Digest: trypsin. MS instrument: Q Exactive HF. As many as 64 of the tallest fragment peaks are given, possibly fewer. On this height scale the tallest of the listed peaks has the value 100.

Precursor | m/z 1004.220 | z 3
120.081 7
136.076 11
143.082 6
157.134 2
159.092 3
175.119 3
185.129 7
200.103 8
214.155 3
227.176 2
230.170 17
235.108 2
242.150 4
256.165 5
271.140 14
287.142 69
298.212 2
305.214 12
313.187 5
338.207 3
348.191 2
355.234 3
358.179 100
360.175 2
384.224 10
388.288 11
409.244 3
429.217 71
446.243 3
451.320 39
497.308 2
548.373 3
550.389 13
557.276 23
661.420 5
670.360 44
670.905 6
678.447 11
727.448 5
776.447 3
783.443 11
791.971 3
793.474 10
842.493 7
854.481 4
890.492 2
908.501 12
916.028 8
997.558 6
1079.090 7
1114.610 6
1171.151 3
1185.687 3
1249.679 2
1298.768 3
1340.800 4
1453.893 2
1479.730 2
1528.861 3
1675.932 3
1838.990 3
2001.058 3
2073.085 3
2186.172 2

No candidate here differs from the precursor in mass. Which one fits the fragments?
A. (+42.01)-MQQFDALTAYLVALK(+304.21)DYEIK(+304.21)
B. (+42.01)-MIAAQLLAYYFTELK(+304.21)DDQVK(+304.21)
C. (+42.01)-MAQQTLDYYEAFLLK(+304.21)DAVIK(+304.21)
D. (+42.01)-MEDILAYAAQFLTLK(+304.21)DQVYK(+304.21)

Answer: B

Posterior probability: 99%
Peak identities: b(3)+ = 358.179, b(4)+ = 429.217, b(2)+ = 287.142, b(6)+ = 670.360, y(1)+ = 451.320, b(5)+ = 557.276, internal-AAQ = 271.140, y(2)+ = 550.389, cleaved tag = 305.214, y(5)+ = 908.501, y(3)+ = 678.447, imm(Y) = 136.076, b(7)+ = 783.443, internal-IAAQ = 384.224, y(4)+ = 793.474, internal-AQ = 200.103, y(10)++ = 916.028, y(9)++ = 842.493, imm(F) = 120.081, internal-IA = 185.129, y(12)++ = 1079.090, y(11)++ = 997.558, y(6)++ = 670.905, y(13)++ = 1114.610, internal-AA = 143.082, y(3)-NH3+ = 661.420, y(7)++ = 727.448, internal-IAA = 256.165, internal-AQL = 313.187, y(6)+ = 1340.800, b(8)+ = 854.481, internal-QL = 242.150, y(8)++ = 791.971, internal-QLL = 355.234, internal-QL-CO = 214.155, y(5)-NH3++ = 446.243, y(4)-NH3+ = 776.447, y(14)++ = 1171.151, internal-IA-CO = 157.134, y(7)+ = 1453.893, y(5)-H2O+ = 890.492, internal-LL = 227.176, internal-LLA = 298.212, internal-LAY = 348.191, internal-AY = 235.108